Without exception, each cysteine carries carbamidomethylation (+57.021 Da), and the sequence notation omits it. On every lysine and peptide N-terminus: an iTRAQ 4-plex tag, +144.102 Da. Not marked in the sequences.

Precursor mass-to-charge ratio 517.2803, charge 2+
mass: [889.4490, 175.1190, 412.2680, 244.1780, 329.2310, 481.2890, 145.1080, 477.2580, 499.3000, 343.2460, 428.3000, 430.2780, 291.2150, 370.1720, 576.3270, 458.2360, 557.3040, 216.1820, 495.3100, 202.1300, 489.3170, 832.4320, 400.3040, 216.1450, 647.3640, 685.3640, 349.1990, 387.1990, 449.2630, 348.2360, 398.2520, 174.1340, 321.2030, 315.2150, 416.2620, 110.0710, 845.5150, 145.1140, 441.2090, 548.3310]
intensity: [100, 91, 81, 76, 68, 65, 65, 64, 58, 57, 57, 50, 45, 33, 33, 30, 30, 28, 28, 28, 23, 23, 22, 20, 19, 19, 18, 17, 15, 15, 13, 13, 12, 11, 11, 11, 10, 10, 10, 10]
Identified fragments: 175.1190 is y1 +R | 387.1990 is y3 +PD | 458.2360 is y4 +A | 557.3040 is y5 +V | 685.3640 is y6 +Q | 832.4320 is y7 +F | 202.1300 is b1 +G | 349.1990 is b2 +F | 477.2580 is b3 +Q | 576.3270 is b4 +V | 647.3640 is b5 +A | 370.1720 is y3-NH3 | 441.2090 is y4-NH3 | 174.1340 is a1 | 321.2030 is a2 | 449.2630 is a3 | 548.3310 is a4 | 145.1080 is cleaved tag
Sequence: GFQVAPDR
Assignment confidence: 0.99
Runners-up: n/a
Elemental formula: C43[13C]3H72N13[15N]O13
Calculated mass: 1032.5474 Da
Precursor mass error: -1.3 ppm
Backbone bonds with an ion: 6 of 7
Protein: Cytoplasmic aconitate hydratase (Aco1, P28271)
Position in protein: 401-408
Organism: Mus musculus
Residues whose order the peaks leave open: P6-D7

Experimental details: The origin of the sample is Mus musculus. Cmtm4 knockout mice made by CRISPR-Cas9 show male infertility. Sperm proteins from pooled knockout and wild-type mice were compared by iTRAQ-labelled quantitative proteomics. Protein digestion was performed with trypsin. Data acquired on Q Exactive.